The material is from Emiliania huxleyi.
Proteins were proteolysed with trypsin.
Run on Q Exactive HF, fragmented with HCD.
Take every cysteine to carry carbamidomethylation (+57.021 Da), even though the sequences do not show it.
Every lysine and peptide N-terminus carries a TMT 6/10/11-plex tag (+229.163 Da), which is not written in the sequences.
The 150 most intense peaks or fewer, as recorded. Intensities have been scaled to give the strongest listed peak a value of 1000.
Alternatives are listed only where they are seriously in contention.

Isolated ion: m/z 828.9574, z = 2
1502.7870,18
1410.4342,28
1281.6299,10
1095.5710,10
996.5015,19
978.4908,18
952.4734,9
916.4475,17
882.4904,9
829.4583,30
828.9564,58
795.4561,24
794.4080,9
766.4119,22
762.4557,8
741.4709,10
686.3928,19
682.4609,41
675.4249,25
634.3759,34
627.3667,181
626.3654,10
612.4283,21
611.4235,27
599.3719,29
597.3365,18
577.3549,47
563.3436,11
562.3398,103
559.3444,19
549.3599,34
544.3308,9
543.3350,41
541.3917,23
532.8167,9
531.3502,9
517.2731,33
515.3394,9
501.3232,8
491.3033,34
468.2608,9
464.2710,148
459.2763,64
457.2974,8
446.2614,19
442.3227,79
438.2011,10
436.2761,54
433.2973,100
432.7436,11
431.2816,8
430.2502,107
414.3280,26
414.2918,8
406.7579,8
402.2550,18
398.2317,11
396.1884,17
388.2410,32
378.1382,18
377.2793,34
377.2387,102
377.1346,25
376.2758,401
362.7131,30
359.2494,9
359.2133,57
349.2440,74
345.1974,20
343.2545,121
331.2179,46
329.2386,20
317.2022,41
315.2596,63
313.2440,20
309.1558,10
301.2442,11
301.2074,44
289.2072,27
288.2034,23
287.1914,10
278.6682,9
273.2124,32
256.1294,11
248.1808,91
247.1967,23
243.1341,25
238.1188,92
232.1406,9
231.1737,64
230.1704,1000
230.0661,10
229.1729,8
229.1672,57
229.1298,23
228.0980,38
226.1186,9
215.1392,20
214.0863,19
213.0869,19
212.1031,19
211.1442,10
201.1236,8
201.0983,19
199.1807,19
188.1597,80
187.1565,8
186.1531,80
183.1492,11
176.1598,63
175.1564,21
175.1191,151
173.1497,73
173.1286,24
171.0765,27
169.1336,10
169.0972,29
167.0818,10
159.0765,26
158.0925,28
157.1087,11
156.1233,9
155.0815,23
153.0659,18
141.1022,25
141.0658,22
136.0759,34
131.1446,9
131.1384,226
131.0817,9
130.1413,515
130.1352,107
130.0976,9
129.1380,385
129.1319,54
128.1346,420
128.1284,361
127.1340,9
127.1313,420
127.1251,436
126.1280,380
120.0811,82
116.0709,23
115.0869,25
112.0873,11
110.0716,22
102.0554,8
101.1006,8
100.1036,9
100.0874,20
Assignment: FSLGCTTVADK (0.99)
Modifications: only the fixed ones
Elemental formula: C67[13C]8H123N15[15N]2O22S
Bonds covered: 10 of 10
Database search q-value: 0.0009
Observed mass: 1655.900 Da
Residues the ladder does not order: none
Assigned peaks: cleaved tag = 230.1704 | tag reporter = 130.1413 | tag reporter = 127.1251 | tag reporter = 128.1346 | tag reporter = 127.1313 | y1 = 376.2758 | tag reporter = 129.1380 | tag reporter = 126.1280 | tag reporter = 128.1284 | tag reporter = 131.1384 | b2 = 464.2710 | tag reporter = 130.1352 | y3 = 562.3398 | b1 = 377.2387 | Imm-F = 120.0811 | a1 = 349.2440 | cleaved tag isotope = 231.1737 | prec(2+) = 828.9564 | a2 = 436.2761 | tag reporter = 129.1319 | b3 = 577.3549 | y2 = 491.3033 | b4 = 634.3759 | y1 isotope = 377.2793 | a3 = 549.3599 | prec(2+) isotope = 829.4583 | a5 = 766.4119 | b2-H2O = 446.2614 | b3-H2O = 559.3444 | b7 = 996.5015 | b7-H2O = 978.4908 | y3 isotope = 563.3436 | b8 = 1095.5710 | b10 = 1281.6299 | tag reporter = 131.1446 | y1-NH3 = 359.2494 | tag reporter = 127.1340 | b5 = 794.4080 | y3-H2O = 544.3308 | y5 = 762.4557